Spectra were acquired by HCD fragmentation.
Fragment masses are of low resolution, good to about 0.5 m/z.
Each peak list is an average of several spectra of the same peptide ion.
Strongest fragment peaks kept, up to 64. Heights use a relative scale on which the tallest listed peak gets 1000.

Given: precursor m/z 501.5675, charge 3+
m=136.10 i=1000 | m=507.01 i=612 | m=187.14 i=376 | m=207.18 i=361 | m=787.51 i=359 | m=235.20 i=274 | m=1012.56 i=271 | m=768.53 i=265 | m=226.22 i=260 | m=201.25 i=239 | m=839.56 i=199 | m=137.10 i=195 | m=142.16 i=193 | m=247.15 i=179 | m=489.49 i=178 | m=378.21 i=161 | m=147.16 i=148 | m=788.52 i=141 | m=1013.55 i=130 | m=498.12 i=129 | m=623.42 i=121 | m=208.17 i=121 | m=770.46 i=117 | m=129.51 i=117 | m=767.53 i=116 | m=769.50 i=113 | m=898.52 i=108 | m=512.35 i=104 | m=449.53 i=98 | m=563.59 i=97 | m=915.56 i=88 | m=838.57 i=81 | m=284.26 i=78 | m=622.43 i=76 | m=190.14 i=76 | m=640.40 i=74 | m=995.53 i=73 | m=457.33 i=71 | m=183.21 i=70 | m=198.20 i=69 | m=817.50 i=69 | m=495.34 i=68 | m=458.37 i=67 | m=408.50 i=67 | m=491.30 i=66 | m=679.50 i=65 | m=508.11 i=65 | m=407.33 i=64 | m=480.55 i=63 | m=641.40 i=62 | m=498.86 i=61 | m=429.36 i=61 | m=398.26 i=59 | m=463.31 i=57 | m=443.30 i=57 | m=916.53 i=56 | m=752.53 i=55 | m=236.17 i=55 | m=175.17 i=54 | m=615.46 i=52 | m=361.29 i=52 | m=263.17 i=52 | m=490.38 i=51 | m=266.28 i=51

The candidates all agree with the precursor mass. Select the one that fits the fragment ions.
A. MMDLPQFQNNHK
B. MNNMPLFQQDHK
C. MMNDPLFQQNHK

A.

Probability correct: 99%
Ion assignments: {"y1": 147.16, "y2": 284.26, "y3": 398.26, "y4": 512.35, "y5": 640.40, "y6": 787.51, "y7": 915.56, "y8": 1012.56, "y8²⁺": 507.01, "y9²⁺": 563.59, "b2": 263.17, "b3": 378.21, "b4": 491.30, "y2-H2O": 266.28, "y4-NH3": 495.34, "y5-H2O": 622.43, "y5-NH3": 623.42, "y6-NH3": 770.46, "y7-NH3": 898.52, "a2": 235.20, "a4": 463.31, "y6 M+1": 788.52, "y7 M+1": 916.53, "y8 M+1": 1013.55}